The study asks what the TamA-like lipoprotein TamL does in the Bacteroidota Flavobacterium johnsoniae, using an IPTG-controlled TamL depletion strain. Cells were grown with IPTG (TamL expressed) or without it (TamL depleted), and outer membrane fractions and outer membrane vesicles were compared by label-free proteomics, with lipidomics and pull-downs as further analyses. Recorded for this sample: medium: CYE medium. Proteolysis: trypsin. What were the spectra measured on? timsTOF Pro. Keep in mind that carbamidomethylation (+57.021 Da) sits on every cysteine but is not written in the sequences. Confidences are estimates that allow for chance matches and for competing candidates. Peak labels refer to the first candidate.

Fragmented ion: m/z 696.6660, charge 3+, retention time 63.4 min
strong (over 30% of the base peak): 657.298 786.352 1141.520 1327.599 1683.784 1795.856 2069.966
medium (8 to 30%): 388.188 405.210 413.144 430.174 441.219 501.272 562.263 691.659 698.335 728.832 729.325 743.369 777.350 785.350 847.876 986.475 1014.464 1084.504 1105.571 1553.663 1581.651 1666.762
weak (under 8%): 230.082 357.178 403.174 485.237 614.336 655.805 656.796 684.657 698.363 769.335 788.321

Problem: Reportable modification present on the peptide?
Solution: No, nothing to report.

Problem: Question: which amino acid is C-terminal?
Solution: That is arginine (R).

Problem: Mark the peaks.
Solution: y3 441.219; y5 657.298; y6 785.350; y9 1084.504; y10 1141.520; y11 1327.599; y12²⁺ 728.832; y14 1683.784; b3 405.210; y10-H2O²⁺ 562.263; y11-NH3²⁺ 655.805; y13-NH3 1553.663; y14-NH3 1666.762; b3-NH3 388.188; b4-NH3 501.272; b5-H2O 614.336; b6-H2O 743.369; b8-H2O 986.475; int(INE) 357.178; int(NEW) 430.174

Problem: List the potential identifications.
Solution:
  QYLINEWGADLQSEHER: 0.99

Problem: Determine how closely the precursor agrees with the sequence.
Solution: Since the calculated m/z is 696.6642, the error works out to +2.6 ppm.